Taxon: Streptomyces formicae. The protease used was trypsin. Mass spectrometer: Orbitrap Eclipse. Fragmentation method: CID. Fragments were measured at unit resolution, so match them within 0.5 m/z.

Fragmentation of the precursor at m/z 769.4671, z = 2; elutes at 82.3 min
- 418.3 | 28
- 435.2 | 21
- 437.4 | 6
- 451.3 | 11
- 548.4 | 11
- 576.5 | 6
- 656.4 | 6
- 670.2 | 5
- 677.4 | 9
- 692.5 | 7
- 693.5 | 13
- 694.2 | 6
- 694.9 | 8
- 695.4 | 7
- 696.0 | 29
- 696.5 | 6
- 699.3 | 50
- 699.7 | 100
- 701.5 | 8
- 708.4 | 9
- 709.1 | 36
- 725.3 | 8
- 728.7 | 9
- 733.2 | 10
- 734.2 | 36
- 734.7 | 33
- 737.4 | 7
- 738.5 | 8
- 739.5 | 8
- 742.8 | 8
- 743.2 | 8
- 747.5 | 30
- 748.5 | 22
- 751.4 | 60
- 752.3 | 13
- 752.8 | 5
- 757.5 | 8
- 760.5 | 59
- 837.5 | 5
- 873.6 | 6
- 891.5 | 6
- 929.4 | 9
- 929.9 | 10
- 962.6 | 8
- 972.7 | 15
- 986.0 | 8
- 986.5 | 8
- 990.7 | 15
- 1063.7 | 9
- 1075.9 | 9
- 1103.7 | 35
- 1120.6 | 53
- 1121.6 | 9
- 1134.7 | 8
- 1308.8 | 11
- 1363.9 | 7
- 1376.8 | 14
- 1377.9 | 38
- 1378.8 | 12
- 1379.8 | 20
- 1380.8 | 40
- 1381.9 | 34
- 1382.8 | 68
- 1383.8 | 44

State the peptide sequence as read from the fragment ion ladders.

The precursor m/z of 769.4671 at charge 2+ translates to a neutral mass of 1536.920 Da.

y series, C-terminal residue first, counted from water plus a proton (19.018):
y ion 435.2: +416.2 = unidentified residues
y ion 748.5: +313.3 = unidentified residues
y ion 962.6: +214.1 = a gap that may be D + V, or L/I + T (this step gives no order)
y ion 1063.7: +101.1 = T
y ion 1120.6: +56.9 = G
Remaining mass between the last y ion and MH+: 417.3 = L/I with the terminal +304.21

b ladder (N-terminus first), start = proton (1.007):
b1 418.3: +417.3 = L/I with the terminal +304.21
b3 576.5: +158.2 = a gap that may be A + S, or G + T (this step gives no order)
b4 677.4: +100.9 = T
b6 891.5: +214.1 = a gap that may be D + V, or L/I + T (this step gives no order)
b7 990.7: +99.2 = V
b8 1103.7: +113.0 = L/I
b10 1363.9: +260.2 = a gap that may be E + M, or F + L/I, or L/I + M(+15.99), or P + Y (this step gives no order)
Last b ion to MH+ minus water: 156.0 = R

Between the cleavages of b 677.4 and y 748.5, by the precursor mass: 113.0 = L/I
Between the cleavages of b 891.5 and y 748.5, by the precursor mass: 101.1 = T

These singly charged ions give only part of the sequence: (tmtpro)-LGTTLTVL{260.2}R. L is written for L/I.

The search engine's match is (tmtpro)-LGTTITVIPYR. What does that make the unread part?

PY weighs 260.116, for the gap of 260.2.
Calculated mass 1536.920 Da; observed 1536.920 Da.

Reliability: 99%
Identified fragments: 418.3: b1, 435.2: y3, 548.4: a3, 576.5: b3, 677.4: b4, 748.5: y6, 760.5: precursor-18^2, 873.6: b6-18, 891.5: b6, 962.6: y8, 972.7: b7-18, 990.7: b7, 1063.7: y9, 1103.7: b8, 1120.6: y10, 1121.6: y10 iso1, 1363.9: b10